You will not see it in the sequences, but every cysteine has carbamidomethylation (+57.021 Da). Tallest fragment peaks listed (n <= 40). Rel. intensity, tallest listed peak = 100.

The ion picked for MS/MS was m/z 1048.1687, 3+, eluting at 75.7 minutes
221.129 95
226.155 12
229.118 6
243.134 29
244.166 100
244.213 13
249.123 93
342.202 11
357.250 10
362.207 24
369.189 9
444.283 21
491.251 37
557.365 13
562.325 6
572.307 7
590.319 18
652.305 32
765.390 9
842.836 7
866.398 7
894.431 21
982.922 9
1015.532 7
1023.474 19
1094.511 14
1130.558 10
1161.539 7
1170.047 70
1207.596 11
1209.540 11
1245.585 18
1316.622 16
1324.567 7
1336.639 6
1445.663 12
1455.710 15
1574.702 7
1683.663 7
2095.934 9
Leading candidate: TFIEVVDPRDPADIEEADDDDEVISIPK
Estimated confidence: 0.99
Formula: C136H212N32O53
Theoretical neutral mass: 3141.4877 Da
Bond coverage: 16 of 27
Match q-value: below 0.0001
Protein match: AP-3 complex subunit delta (EHI_164810, C4M1X4)
Neutral mass: 3141.484 Da
Order not fixed by the main ion series: T1-F2, V6-D7, P8-D13, D20-V23, P27-K28
Fragment annotation: [(221.129, "a2"), (226.155, "y2-H2O"), (229.118, "EV internal"), (243.134, "IE internal"), (244.166, "y2"), (249.123, "b2"), (342.202, "IEV internal"), (357.250, "y3"), (362.207, "b3"), (369.189, "DPR internal"), (444.283, "y4"), (491.251, "b4"), (557.365, "y5"), (562.325, "a5"), (572.307, "b5-H2O"), (590.319, "b5"), (652.305, "PRDPAD internal"), (1015.532, "y9"), (1130.558, "y10"), (1161.539, "y21-NH3++"), (1170.047, "y21++"), (1245.585, "y11"), (1316.622, "y12"), (1445.663, "y13"), (1455.710, "b13"), (1574.702, "y14")]

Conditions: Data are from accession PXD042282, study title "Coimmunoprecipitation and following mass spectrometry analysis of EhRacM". Source organism: Entamoeba histolytica HM-1:IMSS. Sample details: strain: HM-1:IMSS; material: trophozoites; genotype: empty vector (pEhEx-HA mock); treatment: DSP crosslinking; medium: BIS medium; extract: anti-HA co-immunoprecipitation eluate. The protease here was trypsin. Data acquired on Orbitrap Fusion Lumos.